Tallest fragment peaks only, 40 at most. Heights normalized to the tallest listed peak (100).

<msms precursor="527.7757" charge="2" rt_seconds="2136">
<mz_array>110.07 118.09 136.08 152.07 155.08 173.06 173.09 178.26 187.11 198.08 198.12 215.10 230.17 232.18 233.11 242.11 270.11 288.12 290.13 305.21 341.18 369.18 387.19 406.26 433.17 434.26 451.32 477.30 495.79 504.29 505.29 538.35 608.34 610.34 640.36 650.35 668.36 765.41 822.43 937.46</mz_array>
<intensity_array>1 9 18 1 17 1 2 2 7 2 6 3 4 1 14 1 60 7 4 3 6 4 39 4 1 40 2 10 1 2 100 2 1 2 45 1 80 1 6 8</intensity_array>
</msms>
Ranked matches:
* (tmtpro)-EAYPGDV, probability 99%
Formula: C41[13C]7H72N8[15N]2O16
Calculated mass: 1053.5303 Da
Matched intensity: 90%
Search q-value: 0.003
From protein: ATP synthase F(1) complex subunit alpha, mitochondrial (Atp5f1a, Q03265)
Organism: Mus musculus
Order taken from the database: none
Ion assignments:
ion	m/z
y1	118.09
imm(Y)	136.08
PG internal	155.08
GD internal	173.06
y2-H2O	215.10
y2	233.11
PGD internal	270.11
y3	290.13
tag ion	305.21
y4-H2O	369.18
y4	387.19
a1	406.26
YPGD internal	433.17
b1	434.26
a2	477.30
b2	505.29
a3	640.36
b3-H2O	650.35
b3	668.36
b4	765.41
b5	822.43
b6	937.46

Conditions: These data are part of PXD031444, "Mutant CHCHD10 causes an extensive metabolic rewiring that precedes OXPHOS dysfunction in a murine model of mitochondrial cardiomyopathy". The sample comes from Mus musculus. Experimental condition: material: heart. Digestion of the proteins employed trypsin. The peptide ions were fragmented by HCD; the mass spectrometer was Orbitrap Fusion Lumos.